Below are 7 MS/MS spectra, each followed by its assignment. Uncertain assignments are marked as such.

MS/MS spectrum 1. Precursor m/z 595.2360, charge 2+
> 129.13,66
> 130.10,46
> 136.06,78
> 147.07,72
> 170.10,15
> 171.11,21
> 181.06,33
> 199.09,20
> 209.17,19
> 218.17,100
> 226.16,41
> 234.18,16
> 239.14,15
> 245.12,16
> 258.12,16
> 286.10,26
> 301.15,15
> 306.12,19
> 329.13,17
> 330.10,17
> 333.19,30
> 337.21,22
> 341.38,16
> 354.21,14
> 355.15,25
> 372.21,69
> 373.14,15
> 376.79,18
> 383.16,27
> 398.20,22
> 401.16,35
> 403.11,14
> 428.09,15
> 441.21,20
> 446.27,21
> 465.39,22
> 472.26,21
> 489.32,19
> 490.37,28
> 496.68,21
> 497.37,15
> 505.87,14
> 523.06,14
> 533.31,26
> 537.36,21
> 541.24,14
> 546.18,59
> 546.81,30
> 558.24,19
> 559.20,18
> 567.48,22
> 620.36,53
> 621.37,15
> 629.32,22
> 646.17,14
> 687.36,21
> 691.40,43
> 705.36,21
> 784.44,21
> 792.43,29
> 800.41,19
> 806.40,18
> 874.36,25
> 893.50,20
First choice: S(+79.97)ESDASSLDAK - 0.98
Precursor error: +2.3 ppm; Share of listed intensity explained: 39%; Bond coverage: 9 of 10; Organism: Mus musculus
Interpreted peaks:
> 129.13,66 [y1-H2O]
> 130.10,46 [n/a]
> 136.06,78 [n/a]
> 147.07,72 [y1]
> 170.10,15 [n/a]
> 171.11,21 [n/a]
> 181.06,33 [n/a]
> 199.09,20 [b2-H3PO4]
> 209.17,19 [n/a]
> 218.17,100 [y2]
> 226.16,41 [n/a]
> 234.18,16 [n/a]
> 239.14,15 [n/a]
> 245.12,16 [n/a]
> 258.12,16 [n/a]
> 286.10,26 [b3-H3PO4]
> 301.15,15 [n/a]
> 306.12,19 [n/a]
> 329.13,17 [n/a]
> 330.10,17 [n/a]
> 333.19,30 [y3]
> 337.21,22 [n/a]
> 341.38,16 [n/a]
> 354.21,14 [n/a]
> 355.15,25 [n/a]
> 372.21,69 [n/a]
> 373.14,15 [n/a]
> 376.79,18 [n/a]
> 383.16,27 [n/a]
> 398.20,22 [n/a]
> 401.16,35 [b4-H3PO4]
> 403.11,14 [n/a]
> 428.09,15 [n/a]
> 441.21,20 [n/a]
> 446.27,21 [y4]
> 465.39,22 [n/a]
> 472.26,21 [b5-H3PO4]
> 489.32,19 [n/a]
> 490.37,28 [n/a]
> 496.68,21 [n/a]
> 497.37,15 [n/a]
> 505.87,14 [n/a]
> 523.06,14 [n/a]
> 533.31,26 [y5]
> 537.36,21 [n/a]
> 541.24,14 [n/a]
> 546.18,59 [precursor-H3PO4^2]
> 546.81,30 [n/a]
> 558.24,19 [n/a]
> 559.20,18 [n/a]
> 567.48,22 [n/a]
> 620.36,53 [y6]
> 621.37,15 [y6 M+1]
> 629.32,22 [n/a]
> 646.17,14 [b7-H3PO4]
> 687.36,21 [n/a]
> 691.40,43 [y7]
> 705.36,21 [n/a]
> 784.44,21 [n/a]
> 792.43,29 [n/a]
> 800.41,19 [n/a]
> 806.40,18 [y8]
> 874.36,25 [b9-H3PO4]
> 893.50,20 [y9]

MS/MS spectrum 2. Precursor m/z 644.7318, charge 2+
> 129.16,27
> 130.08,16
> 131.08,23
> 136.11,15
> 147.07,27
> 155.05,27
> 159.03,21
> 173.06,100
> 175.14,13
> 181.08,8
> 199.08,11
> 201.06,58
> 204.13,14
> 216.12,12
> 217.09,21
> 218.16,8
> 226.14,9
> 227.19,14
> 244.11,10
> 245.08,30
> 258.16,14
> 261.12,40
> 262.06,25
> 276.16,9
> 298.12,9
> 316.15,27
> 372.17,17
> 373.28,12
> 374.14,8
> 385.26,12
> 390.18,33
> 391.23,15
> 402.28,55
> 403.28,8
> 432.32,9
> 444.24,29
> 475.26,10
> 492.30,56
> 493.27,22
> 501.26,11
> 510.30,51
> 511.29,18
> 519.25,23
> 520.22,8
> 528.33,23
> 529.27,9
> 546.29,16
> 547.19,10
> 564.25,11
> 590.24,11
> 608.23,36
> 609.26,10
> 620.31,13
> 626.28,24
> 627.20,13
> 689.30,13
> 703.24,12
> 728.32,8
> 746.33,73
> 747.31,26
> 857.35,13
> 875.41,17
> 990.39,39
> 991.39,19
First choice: AEDEGS(+79.97)TEEGGK - 0.95
Precursor error: -1.0 ppm; Share of listed intensity explained: 43%; Bond coverage: 8 of 11; Organism: Mus musculus
Interpreted peaks:
> 129.16,27 [y1-H2O]
> 130.08,16 [n/a]
> 131.08,23 [n/a]
> 136.11,15 [n/a]
> 147.07,27 [y1]
> 155.05,27 [n/a]
> 159.03,21 [n/a]
> 173.06,100 [a2]
> 175.14,13 [n/a]
> 181.08,8 [n/a]
> 199.08,11 [n/a]
> 201.06,58 [b2]
> 204.13,14 [y2]
> 216.12,12 [n/a]
> 217.09,21 [n/a]
> 218.16,8 [n/a]
> 226.14,9 [n/a]
> 227.19,14 [n/a]
> 244.11,10 [y3-NH3]
> 245.08,30 [n/a]
> 258.16,14 [n/a]
> 261.12,40 [y3]
> 262.06,25 [n/a]
> 276.16,9 [n/a]
> 298.12,9 [b3-H2O]
> 316.15,27 [b3]
> 372.17,17 [y4-H2O]
> 373.28,12 [n/a]
> 374.14,8 [n/a]
> 385.26,12 [n/a]
> 390.18,33 [y4]
> 391.23,15 [n/a]
> 402.28,55 [n/a]
> 403.28,8 [n/a]
> 432.32,9 [n/a]
> 444.24,29 [n/a]
> 475.26,10 [n/a]
> 492.30,56 [n/a]
> 493.27,22 [n/a]
> 501.26,11 [n/a]
> 510.30,51 [n/a]
> 511.29,18 [n/a]
> 519.25,23 [y5]
> 520.22,8 [y5 M+1]
> 528.33,23 [n/a]
> 529.27,9 [n/a]
> 546.29,16 [n/a]
> 547.19,10 [n/a]
> 564.25,11 [n/a]
> 590.24,11 [n/a]
> 608.23,36 [n/a]
> 609.26,10 [n/a]
> 620.31,13 [y6]
> 626.28,24 [n/a]
> 627.20,13 [n/a]
> 689.30,13 [y7-H3PO4]
> 703.24,12 [n/a]
> 728.32,8 [n/a]
> 746.33,73 [y8-H3PO4]
> 747.31,26 [y8-H3PO4 M+1]
> 857.35,13 [n/a]
> 875.41,17 [y9-H3PO4]
> 990.39,39 [y10-H3PO4]
> 991.39,19 [y10-H3PO4 M+1]

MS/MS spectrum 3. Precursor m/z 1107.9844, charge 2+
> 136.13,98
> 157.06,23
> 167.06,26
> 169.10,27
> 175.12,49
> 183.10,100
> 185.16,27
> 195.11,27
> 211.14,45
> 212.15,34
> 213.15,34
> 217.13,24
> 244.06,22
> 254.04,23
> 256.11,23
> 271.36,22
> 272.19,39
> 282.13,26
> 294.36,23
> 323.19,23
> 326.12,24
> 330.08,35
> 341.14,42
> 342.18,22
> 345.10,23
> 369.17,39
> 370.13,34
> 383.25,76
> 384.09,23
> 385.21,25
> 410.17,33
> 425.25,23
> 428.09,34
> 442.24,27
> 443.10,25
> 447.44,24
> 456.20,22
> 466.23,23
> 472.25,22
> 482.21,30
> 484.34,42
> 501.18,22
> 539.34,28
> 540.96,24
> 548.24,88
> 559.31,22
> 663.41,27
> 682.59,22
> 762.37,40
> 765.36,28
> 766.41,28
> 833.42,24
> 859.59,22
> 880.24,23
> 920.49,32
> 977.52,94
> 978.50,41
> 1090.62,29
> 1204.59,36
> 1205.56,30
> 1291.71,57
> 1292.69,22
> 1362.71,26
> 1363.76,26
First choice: SS(+79.97)DPLGDTASNLGSAVDELMR - 0.60; or S(+79.97)SDPLGDTASNLGSAVDELMR - 0.35
The doubt is over which residue is modified.
Organism: Mus musculus
Interpreted peaks, taking the likeliest candidate:
> 136.13,98 [n/a]
> 157.06,23 [b2-H3PO4]
> 167.06,26 [n/a]
> 169.10,27 [n/a]
> 175.12,49 [y1]
> 183.10,100 [n/a]
> 185.16,27 [n/a]
> 195.11,27 [n/a]
> 211.14,45 [n/a]
> 212.15,34 [n/a]
> 213.15,34 [n/a]
> 217.13,24 [n/a]
> 244.06,22 [n/a]
> 254.04,23 [n/a]
> 256.11,23 [n/a]
> 271.36,22 [n/a]
> 272.19,39 [b3-H3PO4]
> 282.13,26 [n/a]
> 294.36,23 [n/a]
> 323.19,23 [n/a]
> 326.12,24 [n/a]
> 330.08,35 [n/a]
> 341.14,42 [n/a]
> 342.18,22 [n/a]
> 345.10,23 [n/a]
> 369.17,39 [b4-H3PO4]
> 370.13,34 [n/a]
> 383.25,76 [n/a]
> 384.09,23 [n/a]
> 385.21,25 [n/a]
> 410.17,33 [n/a]
> 425.25,23 [n/a]
> 428.09,34 [n/a]
> 442.24,27 [n/a]
> 443.10,25 [n/a]
> 447.44,24 [n/a]
> 456.20,22 [n/a]
> 466.23,23 [n/a]
> 472.25,22 [n/a]
> 482.21,30 [b5-H3PO4]
> 484.34,42 [n/a]
> 501.18,22 [n/a]
> 539.34,28 [b6-H3PO4]
> 540.96,24 [n/a]
> 548.24,88 [y4]
> 559.31,22 [n/a]
> 663.41,27 [y5]
> 682.59,22 [n/a]
> 762.37,40 [y6]
> 765.36,28 [n/a]
> 766.41,28 [n/a]
> 833.42,24 [y7]
> 859.59,22 [n/a]
> 880.24,23 [n/a]
> 920.49,32 [y8]
> 977.52,94 [y9]
> 978.50,41 [y9 M+1]
> 1090.62,29 [y10]
> 1204.59,36 [y11]
> 1205.56,30 [y11 M+1]
> 1291.71,57 [y12]
> 1292.69,22 [y12 M+1]
> 1362.71,26 [y13]
> 1363.76,26 [y13 M+1]

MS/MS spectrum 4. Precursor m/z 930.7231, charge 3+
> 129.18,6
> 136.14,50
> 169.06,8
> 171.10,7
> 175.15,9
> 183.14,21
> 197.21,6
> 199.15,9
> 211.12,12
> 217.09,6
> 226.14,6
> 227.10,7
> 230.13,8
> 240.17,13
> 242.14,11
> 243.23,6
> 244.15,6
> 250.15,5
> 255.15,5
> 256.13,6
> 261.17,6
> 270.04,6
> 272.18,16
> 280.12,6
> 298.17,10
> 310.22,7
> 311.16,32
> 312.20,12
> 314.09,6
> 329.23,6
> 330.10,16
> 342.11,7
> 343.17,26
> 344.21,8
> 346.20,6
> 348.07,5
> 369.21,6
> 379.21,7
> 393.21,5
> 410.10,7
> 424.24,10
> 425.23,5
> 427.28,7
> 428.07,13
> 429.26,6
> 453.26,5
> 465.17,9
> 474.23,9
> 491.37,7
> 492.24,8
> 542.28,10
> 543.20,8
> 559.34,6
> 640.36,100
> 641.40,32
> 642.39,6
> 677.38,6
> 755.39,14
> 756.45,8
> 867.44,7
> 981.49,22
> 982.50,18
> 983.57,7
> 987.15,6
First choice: no reliable match

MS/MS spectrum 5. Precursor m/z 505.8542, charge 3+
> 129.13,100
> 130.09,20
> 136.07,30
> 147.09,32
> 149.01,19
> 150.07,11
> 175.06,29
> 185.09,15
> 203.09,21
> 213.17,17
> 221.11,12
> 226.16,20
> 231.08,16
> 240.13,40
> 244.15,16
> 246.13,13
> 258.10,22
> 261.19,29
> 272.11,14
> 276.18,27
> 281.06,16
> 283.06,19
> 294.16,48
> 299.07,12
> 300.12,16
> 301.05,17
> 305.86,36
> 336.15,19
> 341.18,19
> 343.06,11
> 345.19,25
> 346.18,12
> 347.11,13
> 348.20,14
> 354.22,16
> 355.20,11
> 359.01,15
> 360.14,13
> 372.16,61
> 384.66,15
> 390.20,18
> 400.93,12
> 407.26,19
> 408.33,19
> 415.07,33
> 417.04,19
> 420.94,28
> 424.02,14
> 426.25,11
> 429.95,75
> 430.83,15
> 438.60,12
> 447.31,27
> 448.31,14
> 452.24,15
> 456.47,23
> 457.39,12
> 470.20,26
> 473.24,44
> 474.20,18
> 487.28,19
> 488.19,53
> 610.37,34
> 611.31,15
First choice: EKPDSDDS(+79.97)DGENK - 0.75; or EKPDS(+79.97)DDSDGENK - 0.20
The doubt is over which residue is modified.
Organism: Mus musculus
Interpreted peaks, taking the likeliest candidate:
> 129.13,100 [y1-H2O]
> 130.09,20 [n/a]
> 136.07,30 [n/a]
> 147.09,32 [y1]
> 149.01,19 [n/a]
> 150.07,11 [n/a]
> 175.06,29 [n/a]
> 185.09,15 [n/a]
> 203.09,21 [n/a]
> 213.17,17 [n/a]
> 221.11,12 [n/a]
> 226.16,20 [n/a]
> 231.08,16 [n/a]
> 240.13,40 [b2-H2O]
> 244.15,16 [y2-NH3]
> 246.13,13 [n/a]
> 258.10,22 [b2]
> 261.19,29 [y2]
> 272.11,14 [n/a]
> 276.18,27 [n/a]
> 281.06,16 [n/a]
> 283.06,19 [n/a]
> 294.16,48 [n/a]
> 299.07,12 [n/a]
> 300.12,16 [n/a]
> 301.05,17 [n/a]
> 305.86,36 [n/a]
> 336.15,19 [n/a]
> 341.18,19 [n/a]
> 343.06,11 [n/a]
> 345.19,25 [n/a]
> 346.18,12 [n/a]
> 347.11,13 [n/a]
> 348.20,14 [n/a]
> 354.22,16 [n/a]
> 355.20,11 [n/a]
> 359.01,15 [n/a]
> 360.14,13 [n/a]
> 372.16,61 [n/a]
> 384.66,15 [n/a]
> 390.20,18 [y3]
> 400.93,12 [n/a]
> 407.26,19 [n/a]
> 408.33,19 [n/a]
> 415.07,33 [n/a]
> 417.04,19 [n/a]
> 420.94,28 [n/a]
> 424.02,14 [n/a]
> 426.25,11 [n/a]
> 429.95,75 [n/a]
> 430.83,15 [n/a]
> 438.60,12 [n/a]
> 447.31,27 [n/a]
> 448.31,14 [n/a]
> 452.24,15 [b4-H2O]
> 456.47,23 [n/a]
> 457.39,12 [n/a]
> 470.20,26 [b4]
> 473.24,44 [precursor-H3PO4^3]
> 474.20,18 [n/a]
> 487.28,19 [n/a]
> 488.19,53 [n/a]
> 610.37,34 [n/a]
> 611.31,15 [n/a]

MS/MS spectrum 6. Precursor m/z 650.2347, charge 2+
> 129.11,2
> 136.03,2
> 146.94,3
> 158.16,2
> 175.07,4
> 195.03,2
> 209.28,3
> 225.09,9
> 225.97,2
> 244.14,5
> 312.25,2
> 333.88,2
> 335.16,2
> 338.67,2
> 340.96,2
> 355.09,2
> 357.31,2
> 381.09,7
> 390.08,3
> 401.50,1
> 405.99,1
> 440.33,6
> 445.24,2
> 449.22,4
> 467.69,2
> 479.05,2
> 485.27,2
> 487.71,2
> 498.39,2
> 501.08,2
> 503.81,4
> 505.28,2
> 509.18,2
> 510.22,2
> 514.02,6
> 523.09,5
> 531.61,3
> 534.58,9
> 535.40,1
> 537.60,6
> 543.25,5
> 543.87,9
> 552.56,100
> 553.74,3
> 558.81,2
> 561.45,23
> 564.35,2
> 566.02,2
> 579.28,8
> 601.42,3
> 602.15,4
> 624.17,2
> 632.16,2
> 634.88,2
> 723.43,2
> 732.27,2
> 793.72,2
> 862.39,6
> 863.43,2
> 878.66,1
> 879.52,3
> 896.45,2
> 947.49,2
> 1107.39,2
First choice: none found

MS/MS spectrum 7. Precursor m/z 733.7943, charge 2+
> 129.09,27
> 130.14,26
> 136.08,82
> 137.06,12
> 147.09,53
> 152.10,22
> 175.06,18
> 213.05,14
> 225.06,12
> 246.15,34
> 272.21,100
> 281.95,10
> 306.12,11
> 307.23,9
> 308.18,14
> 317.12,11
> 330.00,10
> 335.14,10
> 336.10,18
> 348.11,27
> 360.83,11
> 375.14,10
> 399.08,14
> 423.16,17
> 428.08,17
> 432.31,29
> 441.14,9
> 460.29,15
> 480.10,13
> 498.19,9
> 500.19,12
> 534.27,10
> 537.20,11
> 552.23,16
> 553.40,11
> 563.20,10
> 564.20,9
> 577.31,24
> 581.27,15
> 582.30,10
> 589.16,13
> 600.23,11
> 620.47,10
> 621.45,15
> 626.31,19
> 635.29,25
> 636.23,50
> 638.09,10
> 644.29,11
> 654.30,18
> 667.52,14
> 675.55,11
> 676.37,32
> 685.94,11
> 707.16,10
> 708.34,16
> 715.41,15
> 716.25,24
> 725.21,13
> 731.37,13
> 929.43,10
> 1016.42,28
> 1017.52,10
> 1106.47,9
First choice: QSHSES(+79.97)SPDGEVK - 0.75; or QSHSESS(+79.97)PDGEVK - 0.20
The doubt is over which residue is modified.
Organism: Mus musculus
Interpreted peaks, taking the likeliest candidate:
> 129.09,27 [y1-H2O]
> 130.14,26 [n/a]
> 136.08,82 [n/a]
> 137.06,12 [n/a]
> 147.09,53 [y1]
> 152.10,22 [n/a]
> 175.06,18 [n/a]
> 213.05,14 [n/a]
> 225.06,12 [n/a]
> 246.15,34 [y2]
> 272.21,100 [n/a]
> 281.95,10 [n/a]
> 306.12,11 [n/a]
> 307.23,9 [n/a]
> 308.18,14 [n/a]
> 317.12,11 [n/a]
> 330.00,10 [n/a]
> 335.14,10 [b3-H2O]
> 336.10,18 [b3-NH3]
> 348.11,27 [n/a]
> 360.83,11 [n/a]
> 375.14,10 [y3]
> 399.08,14 [n/a]
> 423.16,17 [b4-NH3]
> 428.08,17 [n/a]
> 432.31,29 [y4]
> 441.14,9 [n/a]
> 460.29,15 [n/a]
> 480.10,13 [n/a]
> 498.19,9 [n/a]
> 500.19,12 [n/a]
> 534.27,10 [n/a]
> 537.20,11 [n/a]
> 552.23,16 [b5-NH3]
> 553.40,11 [n/a]
> 563.20,10 [n/a]
> 564.20,9 [n/a]
> 577.31,24 [n/a]
> 581.27,15 [n/a]
> 582.30,10 [n/a]
> 589.16,13 [n/a]
> 600.23,11 [n/a]
> 620.47,10 [n/a]
> 621.45,15 [n/a]
> 626.31,19 [y11^2 or y6-H2O]
> 635.29,25 [n/a]
> 636.23,50 [n/a]
> 638.09,10 [b6-H3PO4]
> 644.29,11 [y6]
> 654.30,18 [n/a]
> 667.52,14 [n/a]
> 675.55,11 [n/a]
> 676.37,32 [n/a]
> 685.94,11 [n/a]
> 707.16,10 [n/a]
> 708.34,16 [n/a]
> 715.41,15 [n/a]
> 716.25,24 [n/a]
> 725.21,13 [n/a]
> 731.37,13 [y7]
> 929.43,10 [y9-H3PO4]
> 1016.42,28 [y10-H3PO4]
> 1017.52,10 [y10-H3PO4 M+1]
> 1106.47,9 [n/a]

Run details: Sample origin: Mus musculus. For these measurements the instrument was Orbitrap Fusion Lumos. Fragment tolerance: 0.5 m/z.